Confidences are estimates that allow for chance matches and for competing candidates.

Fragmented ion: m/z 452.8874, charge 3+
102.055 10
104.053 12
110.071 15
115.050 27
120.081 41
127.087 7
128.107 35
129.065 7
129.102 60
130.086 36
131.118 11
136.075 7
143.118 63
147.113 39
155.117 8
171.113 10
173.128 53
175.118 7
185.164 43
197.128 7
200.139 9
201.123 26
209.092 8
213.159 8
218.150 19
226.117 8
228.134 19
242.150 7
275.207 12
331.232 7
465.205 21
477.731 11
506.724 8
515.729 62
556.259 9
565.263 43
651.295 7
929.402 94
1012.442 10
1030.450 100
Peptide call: GGIVTC(cam)AMFIC(cam)K 0.90
PTMs: carbamidomethylation on C6 and carbamidomethylation on C11
Monoisotopic mass: 1355.6400 Da
Precursor error: +0.3 ppm
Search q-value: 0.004
Precursor neutral mass: 1355.640 Da
Residues whose order the peaks leave open: C6-C11
Assigned peaks:
102.055 10 ?
104.053 12 imm(M)
110.071 15 ?
115.050 27 b2
120.081 41 imm(F)
127.087 7 ?
128.107 35 ?
129.065 7 ?
129.102 60 y1-H2O
130.086 36 y1-NH3
131.118 11 ?
136.075 7 ?
143.118 63 GI-CO internal
147.113 39 y1
155.117 8 ?
171.113 10 GI internal
173.128 53 VT-CO internal
175.118 7 ?
185.164 43 IV-CO internal
197.128 7 ?
200.139 9 a3
201.123 26 VT internal
209.092 8 ?
213.159 8 IV internal
218.150 19 ?
226.117 8 ?
228.134 19 b3
242.150 7 ?
275.207 12 ?
331.232 7 ?
465.205 21 y7(2+)
477.731 11 ?
506.724 8 y8-H2O(2+)
515.729 62 y8(2+)
556.259 9 y9-H2O(2+)
565.263 43 y9(2+)
651.295 7 ?
929.402 94 y7
1012.442 10 y8-H2O
1030.450 100 y8

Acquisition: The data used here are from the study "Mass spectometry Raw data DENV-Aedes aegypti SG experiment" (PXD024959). Organisms in this study: Aedes aegypti and Dengue virus. The protease here was trypsin.